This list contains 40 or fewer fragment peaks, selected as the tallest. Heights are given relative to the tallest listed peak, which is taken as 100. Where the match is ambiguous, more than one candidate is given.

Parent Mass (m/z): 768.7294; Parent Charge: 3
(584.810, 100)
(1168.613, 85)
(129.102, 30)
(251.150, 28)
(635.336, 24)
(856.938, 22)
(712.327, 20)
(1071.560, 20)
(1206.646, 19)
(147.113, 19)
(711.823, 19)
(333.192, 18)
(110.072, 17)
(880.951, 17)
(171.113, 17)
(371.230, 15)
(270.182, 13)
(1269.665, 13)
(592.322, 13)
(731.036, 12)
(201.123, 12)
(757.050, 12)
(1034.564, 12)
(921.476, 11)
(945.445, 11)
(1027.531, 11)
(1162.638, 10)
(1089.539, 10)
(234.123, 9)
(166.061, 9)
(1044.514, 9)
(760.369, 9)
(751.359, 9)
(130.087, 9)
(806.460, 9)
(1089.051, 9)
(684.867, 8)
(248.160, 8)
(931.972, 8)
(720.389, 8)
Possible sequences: {"LHGGNLPGSLSGGIVHNSMEVTK": "probable"}
PTMs: none; Calculated monoisotopic mass: 2303.1692 Da; Error: -1.2 ppm; Explained intensity: 27%; Backbone bonds with an ion: 7 of 22; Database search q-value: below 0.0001; Source protein: Rap1 GTPase-activating protein 2 (Rap1gap2, Q5SVL6); Protein positions: 499-521; Species: Mus musculus; Order not shown by the fragments: G3-L6, P7-I14, H16-V21
Fragment ions:
147.113  y1 +K
248.160  y2 +T
945.445  y8
1044.514  y9 +V
856.938  y17^2+
731.036  y22^3+
251.150  b2 +LH
592.322  b6
129.102  y1-H2O
130.087  y1-NH3
270.182  internal-GIV
110.072  imm(H)

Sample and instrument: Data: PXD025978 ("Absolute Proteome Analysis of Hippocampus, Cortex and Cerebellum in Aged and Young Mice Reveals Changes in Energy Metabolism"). Origin (species): Mus musculus. Sample conditions: strain: C57BL/10J; extract: SDS lysate, MED FASP LysC and trypsin digest. Proteins were digested with trypsin. Acquisition details: instrument Q Exactive HF, fragmentation HCD.